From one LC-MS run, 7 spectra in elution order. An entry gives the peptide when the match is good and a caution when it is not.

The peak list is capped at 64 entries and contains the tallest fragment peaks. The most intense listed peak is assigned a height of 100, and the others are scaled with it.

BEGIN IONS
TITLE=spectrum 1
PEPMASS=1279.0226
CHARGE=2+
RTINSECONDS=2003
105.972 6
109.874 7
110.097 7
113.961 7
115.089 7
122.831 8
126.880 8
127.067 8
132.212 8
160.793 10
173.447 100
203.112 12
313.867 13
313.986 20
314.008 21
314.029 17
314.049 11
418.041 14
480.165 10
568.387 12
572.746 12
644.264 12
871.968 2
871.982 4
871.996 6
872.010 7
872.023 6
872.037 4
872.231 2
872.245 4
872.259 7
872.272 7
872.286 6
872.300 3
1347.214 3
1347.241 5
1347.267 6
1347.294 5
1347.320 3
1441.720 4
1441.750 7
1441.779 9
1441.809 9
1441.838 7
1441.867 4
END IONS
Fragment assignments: none made
Putative peptide: no peptide assigned

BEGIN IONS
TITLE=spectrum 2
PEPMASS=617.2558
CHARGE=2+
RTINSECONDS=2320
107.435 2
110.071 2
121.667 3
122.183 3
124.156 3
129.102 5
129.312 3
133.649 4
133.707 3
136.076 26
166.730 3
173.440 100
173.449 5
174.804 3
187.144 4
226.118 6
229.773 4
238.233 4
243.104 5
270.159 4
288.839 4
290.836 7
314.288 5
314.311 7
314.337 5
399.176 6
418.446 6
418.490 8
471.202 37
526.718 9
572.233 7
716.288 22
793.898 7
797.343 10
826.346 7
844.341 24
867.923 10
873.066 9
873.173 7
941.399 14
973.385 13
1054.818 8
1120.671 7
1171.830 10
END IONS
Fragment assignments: none made
Putative peptide: no peptide assigned

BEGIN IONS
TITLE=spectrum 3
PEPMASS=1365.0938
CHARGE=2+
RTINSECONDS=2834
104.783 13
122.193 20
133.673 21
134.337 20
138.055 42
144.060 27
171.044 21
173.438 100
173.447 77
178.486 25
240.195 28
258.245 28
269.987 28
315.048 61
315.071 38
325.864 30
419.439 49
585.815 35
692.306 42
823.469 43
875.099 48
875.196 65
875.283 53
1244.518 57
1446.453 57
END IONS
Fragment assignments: none made
Putative peptide: no reliable match

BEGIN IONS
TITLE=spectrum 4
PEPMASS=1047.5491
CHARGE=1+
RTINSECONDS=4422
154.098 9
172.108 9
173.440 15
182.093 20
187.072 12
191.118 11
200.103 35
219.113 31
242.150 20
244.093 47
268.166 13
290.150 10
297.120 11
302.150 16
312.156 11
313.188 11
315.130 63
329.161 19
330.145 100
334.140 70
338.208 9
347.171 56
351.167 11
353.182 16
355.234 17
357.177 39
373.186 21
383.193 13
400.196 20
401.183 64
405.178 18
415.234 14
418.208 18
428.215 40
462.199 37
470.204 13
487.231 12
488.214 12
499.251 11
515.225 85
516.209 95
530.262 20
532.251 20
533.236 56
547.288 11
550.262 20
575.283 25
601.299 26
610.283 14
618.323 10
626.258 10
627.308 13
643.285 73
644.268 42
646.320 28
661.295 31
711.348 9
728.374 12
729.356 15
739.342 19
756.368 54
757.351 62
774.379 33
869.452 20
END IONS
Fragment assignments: 200.10: b2 +QA, 347.17: b3 +F, 418.21: b4 +A, 533.24: b5 +D, 661.30: b6 +Q, 774.38: b7 +L, 515.23: b5-H2O, 516.21: b5-NH3, 643.29: b6-H2O, 644.27: b6-NH3, 756.37: b7-H2O, 757.35: b7-NH3, 869.45: b8-H2O, 172.11: a2, 290.15: internal AFA, 315.13: internal ADQ, 334.14: internal FAD, 355.23: internal QLI, 357.18: internal DQL, 405.18: internal AFAD, 428.22: internal ADQL, 462.20: internal FADQ
Putative peptide: QAFADQLIAA
Confidence: confident, 98%
Lower-ranked matches: none in contention
PTMs: none
Precursor error: +2.1 ppm

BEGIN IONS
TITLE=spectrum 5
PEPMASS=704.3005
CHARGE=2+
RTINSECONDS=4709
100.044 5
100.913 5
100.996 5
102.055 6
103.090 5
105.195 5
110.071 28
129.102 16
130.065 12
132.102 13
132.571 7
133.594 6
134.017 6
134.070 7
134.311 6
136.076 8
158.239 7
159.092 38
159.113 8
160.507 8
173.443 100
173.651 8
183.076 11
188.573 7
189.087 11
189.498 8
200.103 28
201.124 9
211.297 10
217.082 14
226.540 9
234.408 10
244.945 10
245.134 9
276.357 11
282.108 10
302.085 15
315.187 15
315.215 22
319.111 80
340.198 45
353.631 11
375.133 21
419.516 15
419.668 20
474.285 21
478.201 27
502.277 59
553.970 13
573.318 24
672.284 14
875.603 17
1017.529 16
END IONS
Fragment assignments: none made
Putative peptide: not identified

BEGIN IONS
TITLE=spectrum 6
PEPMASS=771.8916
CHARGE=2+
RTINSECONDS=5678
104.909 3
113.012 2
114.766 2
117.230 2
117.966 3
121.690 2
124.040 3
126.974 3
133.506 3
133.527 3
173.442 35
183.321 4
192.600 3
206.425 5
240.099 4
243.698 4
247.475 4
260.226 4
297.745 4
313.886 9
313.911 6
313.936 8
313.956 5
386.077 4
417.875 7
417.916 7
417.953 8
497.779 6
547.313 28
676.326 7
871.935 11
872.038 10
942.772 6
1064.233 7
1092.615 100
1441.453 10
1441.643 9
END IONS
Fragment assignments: none made
Putative peptide: not identified

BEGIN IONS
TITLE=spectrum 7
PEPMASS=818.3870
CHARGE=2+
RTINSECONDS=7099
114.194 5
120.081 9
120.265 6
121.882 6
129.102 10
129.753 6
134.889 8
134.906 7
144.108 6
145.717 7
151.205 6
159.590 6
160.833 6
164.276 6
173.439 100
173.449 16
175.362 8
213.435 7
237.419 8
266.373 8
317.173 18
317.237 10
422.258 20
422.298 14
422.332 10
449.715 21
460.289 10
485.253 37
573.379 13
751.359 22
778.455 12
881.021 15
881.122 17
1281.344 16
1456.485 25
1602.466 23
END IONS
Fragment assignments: none made
Putative peptide: no peptide assigned

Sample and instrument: Organism: Homo sapiens. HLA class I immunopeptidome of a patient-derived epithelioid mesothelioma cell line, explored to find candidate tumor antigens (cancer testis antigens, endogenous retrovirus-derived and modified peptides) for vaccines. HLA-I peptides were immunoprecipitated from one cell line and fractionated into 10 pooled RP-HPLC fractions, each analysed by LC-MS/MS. Cryomilled cells lysed in IGEPAL buffer; HLA-I complexes captured with W6/32 antibody, eluted with 10% acetic acid, RP-HPLC fractionated into 48 fractions concatenated to 10; nanoLC C18 Orbitrap Fusion DDA, HCD, no enzyme. Protease digestion: not performed. Analysis was carried out on Orbitrap Fusion.